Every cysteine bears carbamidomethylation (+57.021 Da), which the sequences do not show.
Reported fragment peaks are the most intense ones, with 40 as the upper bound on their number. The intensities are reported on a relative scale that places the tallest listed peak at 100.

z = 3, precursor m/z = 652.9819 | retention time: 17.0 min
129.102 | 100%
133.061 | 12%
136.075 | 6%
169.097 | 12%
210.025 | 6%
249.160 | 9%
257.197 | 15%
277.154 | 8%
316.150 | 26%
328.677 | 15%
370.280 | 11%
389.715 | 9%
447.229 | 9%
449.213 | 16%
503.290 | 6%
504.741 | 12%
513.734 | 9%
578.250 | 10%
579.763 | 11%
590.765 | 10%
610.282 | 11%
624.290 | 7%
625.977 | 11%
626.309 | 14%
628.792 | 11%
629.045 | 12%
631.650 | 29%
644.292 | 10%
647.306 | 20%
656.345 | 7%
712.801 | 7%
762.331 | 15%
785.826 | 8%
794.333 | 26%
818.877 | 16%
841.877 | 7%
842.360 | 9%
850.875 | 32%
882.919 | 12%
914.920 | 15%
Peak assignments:
- b2^2+, 129.102
- y1, 133.061
- imm(Y), 136.075
- IY-CO internal, 249.160
- b2, 257.197
- IY internal, 277.154
- b3, 370.280
- y6^2+, 389.715
- y7^2+, 447.229
- y4, 503.290
- y8^2+, 504.741
- y10^2+, 590.765
- y15^3+, 610.282
- precursor-CH4SO^3+, 631.650
- precursor-NH3^3+, 647.306
- y12^2+, 712.801
- y13-CH4SO^2+, 762.331
- y13-NH3^2+, 785.826
- y13^2+, 794.333
- y14-CH4SO^2+, 818.877
- y14-H2O^2+, 841.877
- y14-NH3^2+, 842.360
- y14^2+, 850.875
- y15-CH4SO^2+, 882.919
- y15^2+, 914.920
Matches:
1. KKIYEDGDDDM[+15.9949]KRTIN (firm, 99%)
Mods: oxidation on M11 | Calculated monoisotopic mass: 1955.9259 Da | Precursor error: -1.0 ppm | Bonds covered: 10 of 15 | Protein match: Calcyclin-binding protein (CACYBP, Q9HB71) | Position in protein: 196-211 | Taxon: Homo sapiens | Measured neutral mass: 1955.924 Da

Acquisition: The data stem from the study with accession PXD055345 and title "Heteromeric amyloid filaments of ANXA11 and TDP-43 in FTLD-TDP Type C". The sample material stems from Homo sapiens. Sample details: material: prefrontal cortex, sarkosyl-insoluble filament extract; clinical group: FTLD-TDP type C; extract: sarkosyl-insoluble, chymotrypsin digest; fraction: 1. The enzyme used for digestion was chymotrypsin. Instrument: Q Exactive Plus, HCD.